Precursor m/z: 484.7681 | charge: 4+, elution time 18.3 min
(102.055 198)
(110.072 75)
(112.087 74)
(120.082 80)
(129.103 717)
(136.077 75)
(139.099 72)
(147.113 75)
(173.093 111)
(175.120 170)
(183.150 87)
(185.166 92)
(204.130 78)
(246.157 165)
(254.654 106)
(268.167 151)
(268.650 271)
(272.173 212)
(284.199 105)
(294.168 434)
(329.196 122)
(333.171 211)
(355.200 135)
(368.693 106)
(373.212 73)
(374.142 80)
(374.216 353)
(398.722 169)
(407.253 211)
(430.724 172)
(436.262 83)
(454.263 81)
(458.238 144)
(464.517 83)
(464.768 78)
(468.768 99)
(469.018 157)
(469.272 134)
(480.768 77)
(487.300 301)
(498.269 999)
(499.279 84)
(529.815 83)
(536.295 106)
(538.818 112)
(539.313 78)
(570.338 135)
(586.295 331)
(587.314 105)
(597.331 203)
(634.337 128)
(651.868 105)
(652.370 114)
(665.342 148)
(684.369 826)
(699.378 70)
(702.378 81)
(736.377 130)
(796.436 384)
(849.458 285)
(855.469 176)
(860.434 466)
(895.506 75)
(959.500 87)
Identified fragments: y1 +R = 175.12, y2 +A = 246.16, y3 +Q = 374.22, y4 +I = 487.30, y5 +M[+15.9949] = 634.34, y7 +PE = 860.43, y7(2+) = 430.72, y8 +V = 959.50, b2 +RH = 294.17, b3 +L = 407.25, b3(2+) = 204.13, b4 +E = 536.30, b4(2+) = 268.65, b5 +E = 665.34, b5(2+) = 333.17, b6 +A = 736.38, b6(2+) = 368.69, b7 +L = 849.46, b9(2+) +KV = 538.82, b11(2+) +PE = 651.87, y5-CH4SO = 570.34, y6-CH4SO = 699.38, y7-CH4SO = 796.44, y7-CH4SO(2+) = 398.72, y8-CH4SO = 895.51, b8-NH3(2+) = 480.77, b9-H2O(2+) = 529.82, precursor-CH4SO(4+) = 468.77, int. PEM[+15.9949] = 374.14, Imm-E = 102.06, Imm-H = 110.07, Imm-R-NH3 = 112.09, precursor-CH4SO(4+)+i = 469.02, precursor-CH4SO(4+)+2i = 469.27, b11(2+)+i = 652.37
Possible peptides: {"RHLEEALKVPEM[+15.9949]IQAR": "99%"}
Modifications: oxidation on M12 | Molecular formula: C83H142N26O25S | Theoretical neutral mass: 1935.0360 Da | Matched intensity: 52% | Cleavages seen: 13 of 15 | Order taken from the database: R1-H2, P10-E11

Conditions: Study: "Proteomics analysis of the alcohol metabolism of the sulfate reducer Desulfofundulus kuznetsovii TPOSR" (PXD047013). Material from Desulfofundulus sp. TPOSR was analysed. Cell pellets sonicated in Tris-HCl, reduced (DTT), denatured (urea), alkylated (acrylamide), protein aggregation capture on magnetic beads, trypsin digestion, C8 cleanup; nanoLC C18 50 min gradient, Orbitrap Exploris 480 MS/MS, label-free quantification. The sample: strain: TPOSR (DSM 110707); genome: GCF_011393055.1; material: cells; treatment: lactate (20 mM) as electron donor; time: mid-exponential phase. Proteins were proteolysed with trypsin. The fragmentation method was HCD, and the measurements were made on Orbitrap Exploris 480.